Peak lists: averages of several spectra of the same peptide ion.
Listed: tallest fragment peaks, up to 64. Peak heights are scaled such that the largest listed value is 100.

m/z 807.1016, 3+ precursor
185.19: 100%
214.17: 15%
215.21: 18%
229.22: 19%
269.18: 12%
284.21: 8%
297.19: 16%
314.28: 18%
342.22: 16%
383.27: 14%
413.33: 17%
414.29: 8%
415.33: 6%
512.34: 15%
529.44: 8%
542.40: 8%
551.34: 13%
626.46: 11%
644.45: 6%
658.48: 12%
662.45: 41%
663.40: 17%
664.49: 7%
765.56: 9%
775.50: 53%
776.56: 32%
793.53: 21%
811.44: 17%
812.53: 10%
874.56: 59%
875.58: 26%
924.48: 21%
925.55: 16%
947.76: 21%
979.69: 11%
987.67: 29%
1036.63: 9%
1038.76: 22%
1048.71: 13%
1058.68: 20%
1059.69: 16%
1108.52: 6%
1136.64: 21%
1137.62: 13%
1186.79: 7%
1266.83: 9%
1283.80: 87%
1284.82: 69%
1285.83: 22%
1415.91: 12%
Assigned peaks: y6+ at 662.45; y7+ at 775.50; y8+ at 874.56; y9+ at 987.67; y10+ at 1058.68; y11+ at 1186.79; y12+ at 1283.80; y17++ at 947.76; b10+ at 1136.64; y5-H2O+ at 529.44; y6-H2O+ at 644.45; y19-H2O++ at 1038.76; a2+ at 185.19; a10+ at 1108.52; y6+ M+1 at 663.40; y8+ M+1 at 875.58; y10+ M+1 at 1059.69; b10+ M+1 at 1137.62; y12+ M+1 at 1284.82
Putative peptide: VLIEAVENHMPQAIVIDEIGTK [90%]
Calculated mass: 2418.2828 Da | Cleavages seen: 8 of 21

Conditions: Taxon: Zea mays. Note that fragmentation was by HCD. The fragment scans are low resolution (about ±0.5 m/z).